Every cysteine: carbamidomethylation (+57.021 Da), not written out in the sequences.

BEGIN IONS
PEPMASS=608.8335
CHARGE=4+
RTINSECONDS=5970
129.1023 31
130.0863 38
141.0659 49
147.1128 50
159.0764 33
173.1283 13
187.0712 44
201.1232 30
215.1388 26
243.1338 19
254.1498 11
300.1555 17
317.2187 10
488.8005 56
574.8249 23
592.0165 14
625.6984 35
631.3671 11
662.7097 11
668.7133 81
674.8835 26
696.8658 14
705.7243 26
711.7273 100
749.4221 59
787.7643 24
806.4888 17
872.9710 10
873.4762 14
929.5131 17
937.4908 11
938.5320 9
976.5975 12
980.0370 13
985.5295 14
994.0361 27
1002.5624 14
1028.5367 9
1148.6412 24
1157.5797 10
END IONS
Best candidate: ADLEETGRVLSIGDGIARVYGLK (confidence 0.99)
PTMs: none | Chemical formula: C106H178N30O35 | Mass error: -0.9 ppm | Share of listed intensity explained: 77% | Precursor neutral mass: 2431.305 Da
Annotation:
y1-H2O	129.10
y1-NH3	130.09
y1	147.11
a2	159.08
internal LS-CO	173.13
b2	187.07
internal LS	201.12
internal LE-CO	215.14
internal LE	243.13
b3	300.16
y3	317.22
y9^2+	488.80
y11^2+	574.82
y17^3+	592.02
y18^3+	625.70
y12^2+	631.37
y19^3+	668.71
y13^2+	674.88
y20^3+	711.73
y21^3+	749.42
y22^3+	787.76
y7	806.49
y9	976.60
y19^2+	1002.56
y11	1148.64

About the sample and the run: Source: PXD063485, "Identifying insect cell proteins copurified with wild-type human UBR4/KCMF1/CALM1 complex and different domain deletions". The sample derives from Trichoplusia ni. Sample details: strain: High Five cells; material: purified recombinant human UBR4/KCMF1/CALM1 complex with copurified insect proteins; extract: HisTrap affinity and size-exclusion purification. The enzyme used for digestion was trypsin. Precursors were fragmented using HCD; instrument: Orbitrap Exploris 480.